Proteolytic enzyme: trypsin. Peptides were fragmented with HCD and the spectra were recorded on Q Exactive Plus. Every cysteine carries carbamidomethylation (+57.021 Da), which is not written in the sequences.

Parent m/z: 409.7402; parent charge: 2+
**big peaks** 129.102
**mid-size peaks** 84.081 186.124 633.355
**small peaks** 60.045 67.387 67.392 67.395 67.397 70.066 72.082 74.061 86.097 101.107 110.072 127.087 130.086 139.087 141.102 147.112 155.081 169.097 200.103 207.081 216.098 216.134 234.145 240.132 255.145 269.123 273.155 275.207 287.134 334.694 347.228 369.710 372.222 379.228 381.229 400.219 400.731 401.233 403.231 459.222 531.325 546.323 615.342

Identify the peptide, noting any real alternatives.
GKSGAALSK, 0.99

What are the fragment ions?
y1 = 147.112, y2 = 234.145, y3 = 347.228, y6 = 546.323, y7 = 633.355, y8^2 = 381.229, b2 = 186.124, b3 = 273.155, y1-H2O = 129.102, y1-NH3 = 130.086, y2-H2O = 216.134, y7-H2O = 615.342, y8-H2O^2 = 372.222, b2-NH3 = 169.097, b3-H2O = 255.145, prec-H2O^2 = 400.731, internal GAA = 200.103, internal SGA = 216.098, internal SGAA = 287.134, immonium S = 60.045, immonium K-NH3 = 84.081, immonium L/I = 86.097, immonium K = 101.107

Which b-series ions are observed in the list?
b2 and b3.

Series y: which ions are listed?
y1, y2, y3, y6, y7 and y8.

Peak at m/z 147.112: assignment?
m/z 147.112 is due to y1, that is, the last residue (K), charge 1+.